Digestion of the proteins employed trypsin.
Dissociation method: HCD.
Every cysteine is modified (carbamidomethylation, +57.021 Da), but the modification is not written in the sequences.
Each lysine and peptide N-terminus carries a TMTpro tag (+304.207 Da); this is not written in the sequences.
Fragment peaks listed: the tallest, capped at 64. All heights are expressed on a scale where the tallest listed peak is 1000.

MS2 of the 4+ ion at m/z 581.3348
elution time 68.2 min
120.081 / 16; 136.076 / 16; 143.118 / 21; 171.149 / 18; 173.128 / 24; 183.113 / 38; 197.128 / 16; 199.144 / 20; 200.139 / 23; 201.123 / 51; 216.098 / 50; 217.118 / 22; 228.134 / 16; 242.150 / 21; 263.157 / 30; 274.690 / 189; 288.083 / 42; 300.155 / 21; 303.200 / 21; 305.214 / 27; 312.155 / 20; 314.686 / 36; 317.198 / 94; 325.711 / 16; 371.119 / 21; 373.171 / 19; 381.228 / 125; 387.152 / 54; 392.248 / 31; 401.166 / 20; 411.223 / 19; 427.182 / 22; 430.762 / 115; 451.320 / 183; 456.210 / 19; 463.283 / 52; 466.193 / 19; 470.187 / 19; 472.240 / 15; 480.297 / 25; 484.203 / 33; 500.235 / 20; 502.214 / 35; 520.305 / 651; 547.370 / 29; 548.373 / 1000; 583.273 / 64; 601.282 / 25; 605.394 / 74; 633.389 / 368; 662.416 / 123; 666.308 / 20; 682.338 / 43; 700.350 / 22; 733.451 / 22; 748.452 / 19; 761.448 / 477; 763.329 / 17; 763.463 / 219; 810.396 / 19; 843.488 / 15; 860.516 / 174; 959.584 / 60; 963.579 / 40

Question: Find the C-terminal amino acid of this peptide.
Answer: K, lysine.

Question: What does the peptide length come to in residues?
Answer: 17 residues long.

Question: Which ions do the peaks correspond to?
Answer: 171.149 (internal-VV-CO); 173.128 (internal-TV-CO); 183.113 (internal-TV-H2O); 199.144 (internal-VV); 200.139 (internal-QV-CO); 201.123 (internal-TV); 216.098 (internal-TN); 228.134 (internal-QV); 242.150 (internal-IQ); 274.690 (y2^2); 288.083 (internal-GDD); 305.214 (cleaved tag); 387.152 (internal-VGDD); 392.248 (b1); 401.166 (internal-GDDL); 451.320 (y1); 463.283 (b2); 520.305 (b3); 548.373 (y2); 605.394 (a4); 633.389 (b4); 662.416 (y3); 733.451 (a5); 761.448 (b5); 763.463 (y4); 843.488 (b6-NH3); 860.516 (b6); 959.584 (b7); 963.579 (y6)

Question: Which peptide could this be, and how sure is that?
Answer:
#1 SAGIQVVGDDLTVTNPK [very strong, 99%]